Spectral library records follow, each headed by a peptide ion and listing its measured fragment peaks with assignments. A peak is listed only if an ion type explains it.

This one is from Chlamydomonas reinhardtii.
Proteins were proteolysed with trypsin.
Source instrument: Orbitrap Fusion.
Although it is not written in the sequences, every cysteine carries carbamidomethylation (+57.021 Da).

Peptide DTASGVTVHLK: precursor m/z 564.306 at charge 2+
[84.0808, 107] <imm K-NH3>
[86.0968, 999] <imm L/I>
[129.1020, 186] <y1-H2O>
[130.0861, 138] <y1-NH3>
[147.1125, 370] <y1>
[159.0764, 162] <int AS>
[189.0864, 418] <a2>
[199.0705, 448] <b2-H2O>
[217.0804, 200] <b2>
[260.1968, 127] <y2>
[270.1074, 234] <b3-H2O>
[288.1176, 131] <b3>
[397.2564, 201] <y3>
[597.3702, 125] <y5>
[753.4588, 140] <y7>
[840.4915, 230] <y8>
[911.5276, 145] <y9>
Posterior probability: 0.99

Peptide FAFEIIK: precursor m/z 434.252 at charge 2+
[84.0812, 11] <imm K-NH3>
[86.0970, 59] <imm L/I>
[120.0808, 999] <imm F>
[129.1021, 43] <y1-H2O>
[130.0858, 37] <y1-NH3>
[147.1126, 90] <y1>
[191.1178, 258] <a2>
[199.1804, 12] <int II-CO>
[219.1124, 115] <b2>
[227.1767, 11] <int II>
[242.1849, 14] <y2-H2O>
[243.1327, 11] <int EI>
[260.1964, 102] <y2>
[277.1180, 134] <int FE>
[348.1548, 107] <int AFE>
[373.2793, 43] <y3>
[390.2014, 100] <int FEI>
[461.2386, 53] <int AFEI>
[502.3257, 24] <y4>
[649.3901, 129] <y5>
[720.4264, 83] <y6>
Posterior probability: 0.99